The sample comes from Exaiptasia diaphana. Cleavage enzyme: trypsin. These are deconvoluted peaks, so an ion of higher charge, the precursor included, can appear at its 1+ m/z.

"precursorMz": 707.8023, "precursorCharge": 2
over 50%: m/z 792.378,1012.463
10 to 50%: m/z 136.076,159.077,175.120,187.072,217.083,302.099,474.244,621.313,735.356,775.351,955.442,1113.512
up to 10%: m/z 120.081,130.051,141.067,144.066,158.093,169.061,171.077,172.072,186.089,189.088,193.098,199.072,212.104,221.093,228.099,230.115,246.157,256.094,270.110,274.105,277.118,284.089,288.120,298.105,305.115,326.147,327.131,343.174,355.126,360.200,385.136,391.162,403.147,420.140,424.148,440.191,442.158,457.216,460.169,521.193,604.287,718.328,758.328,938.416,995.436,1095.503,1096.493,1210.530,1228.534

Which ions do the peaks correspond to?
| m/z | ion |
|---|---|
| 175.12 | y1 +R |
| 246.16 | y2 +A |
| 360.20 | y3 +N |
| 474.24 | y4 +N |
| 621.31 | y5 +F |
| 735.36 | y6 +N |
| 792.38 | y7 +G |
| 955.44 | y8 +Y |
| 1012.46 | y9 +G |
| 1113.51 | y10 +T |
| 1228.53 | y11 +D |
| 187.07 | b2 +DA |
| 302.10 | b3 +D |
| 403.15 | b4 +T |
| 460.17 | b5 +G |
| 158.09 | y1-NH3 |
| 343.17 | y3-NH3 |
| 457.22 | y4-NH3 |
| 604.29 | y5-NH3 |
| 718.33 | y6-NH3 |
| 775.35 | y7-NH3 |
| 938.42 | y8-NH3 |
| 995.44 | y9-NH3 |
| 1095.50 | y10-H2O |
| 1096.49 | y10-NH3 |
| 1210.53 | y11-H2O |
| 169.06 | b2-H2O |
| 284.09 | b3-H2O |
| 385.14 | b4-H2O |
| 442.16 | b5-H2O |
| 159.08 | a2 |
| 274.11 | a3 |
| 172.07 | int GN |
| 186.09 | int NA |
| 189.09 | int DT-CO |
| 193.10 | int GY-CO |
| 199.07 | int DT-H2O |
| 217.08 | int DT |
| 221.09 | int GY |
| 270.11 | int ADT-H2O |
| 288.12 | int ADT |
| 120.08 | imm. F |
| 136.08 | imm. Y |

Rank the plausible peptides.
1. DADTGYGNFNNAR (99%)

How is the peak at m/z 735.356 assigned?
The ion at m/z 735.356 is y6, corresponding to the last 6 residues (NFNNAR), charge 1+.

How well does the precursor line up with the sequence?
The error is -0.6 ppm, given a calculated m/z of 707.8027.